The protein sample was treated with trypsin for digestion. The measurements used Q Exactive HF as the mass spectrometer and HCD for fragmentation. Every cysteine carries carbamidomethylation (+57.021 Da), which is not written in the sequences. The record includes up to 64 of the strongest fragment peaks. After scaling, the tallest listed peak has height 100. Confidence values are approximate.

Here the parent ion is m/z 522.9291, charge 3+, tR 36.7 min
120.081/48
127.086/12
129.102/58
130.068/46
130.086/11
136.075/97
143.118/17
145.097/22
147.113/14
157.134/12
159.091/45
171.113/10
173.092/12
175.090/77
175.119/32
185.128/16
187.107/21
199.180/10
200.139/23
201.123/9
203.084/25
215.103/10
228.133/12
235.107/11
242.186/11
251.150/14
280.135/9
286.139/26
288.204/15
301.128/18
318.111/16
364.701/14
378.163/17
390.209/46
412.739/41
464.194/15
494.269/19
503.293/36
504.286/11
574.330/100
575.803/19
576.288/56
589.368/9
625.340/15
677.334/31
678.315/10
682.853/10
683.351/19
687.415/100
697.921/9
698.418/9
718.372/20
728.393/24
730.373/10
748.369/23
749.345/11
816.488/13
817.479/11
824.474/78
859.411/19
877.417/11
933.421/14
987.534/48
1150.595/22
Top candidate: MADVYYHLAGTLGR (99%)
Formula: C70H107N19O20S | Theoretical neutral mass: 1565.7660 Da | Error: -0.4 ppm | Share of listed intensity explained: 57% | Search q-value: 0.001 | Measured neutral mass: 1565.765 Da | Stretches of unproven order: G10-G13
Labelled peaks: y_1 175.119; y_5 503.293; y_6 574.330; y_7 687.415; y_8 824.474; y_8²⁺ 412.739; y_9 987.534; y_9²⁺ 494.269; y_10 1150.595; y_10²⁺ 575.803; y_11²⁺ 625.340; y_12²⁺ 682.853; y_13²⁺ 718.372; b_2 203.084; b_3 318.111; a_2 175.090; internal LG-CO 143.118; internal LA-CO 157.134; internal LG 171.113; internal LA 185.128; internal DV-CO 187.107; internal DV 215.103; internal HL 251.150; internal ADV 286.139; internal YH 301.128; internal DVY 378.163; internal YYH 464.194; Imm-Y 136.075